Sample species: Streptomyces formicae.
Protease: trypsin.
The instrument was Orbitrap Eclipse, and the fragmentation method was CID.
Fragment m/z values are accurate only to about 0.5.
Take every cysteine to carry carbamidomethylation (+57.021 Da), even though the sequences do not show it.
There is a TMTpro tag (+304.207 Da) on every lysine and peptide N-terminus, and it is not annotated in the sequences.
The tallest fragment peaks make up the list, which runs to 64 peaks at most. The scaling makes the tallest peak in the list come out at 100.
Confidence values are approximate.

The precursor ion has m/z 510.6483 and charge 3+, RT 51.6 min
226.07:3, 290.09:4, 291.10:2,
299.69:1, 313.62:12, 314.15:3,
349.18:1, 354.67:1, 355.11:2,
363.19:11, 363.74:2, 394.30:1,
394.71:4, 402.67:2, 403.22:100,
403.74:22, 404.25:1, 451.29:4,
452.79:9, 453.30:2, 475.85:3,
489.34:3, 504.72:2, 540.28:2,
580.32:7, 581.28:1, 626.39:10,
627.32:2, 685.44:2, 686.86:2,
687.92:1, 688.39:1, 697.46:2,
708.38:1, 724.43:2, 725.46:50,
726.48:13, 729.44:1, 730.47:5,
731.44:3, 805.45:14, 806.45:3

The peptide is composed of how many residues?
It contains 8 residues.

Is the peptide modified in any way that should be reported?
The answer is no.

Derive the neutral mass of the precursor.
A neutral mass of 1528.923 Da follows from (m/z − 1.00728) × 3.

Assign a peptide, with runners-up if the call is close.
1. LAHVPQEK (very high)

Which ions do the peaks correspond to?
y4^2 403.22
b4 725.46
y4 805.45
b4 isotope 726.48
b3^2 313.62
b4^2 363.19
b3 626.39
y5^2 452.79
y2 580.32
y1 451.29
y4 isotope 806.45
b2 489.34
b6^2 475.85
b7^2 540.28
b3 isotope 627.32
y2 isotope 581.28

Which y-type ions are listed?
y1, y2, y4 and y5.

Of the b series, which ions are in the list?
b2, b3, b4, b6 and b7.

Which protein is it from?
Transcriptional Regulator BldD (KY5_1272, A0A291Q3F1), residues 100 to 107.

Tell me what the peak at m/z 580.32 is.
The annotation at m/z 580.32 is y2, which stands for the last 2 residues (EK), charge 1+.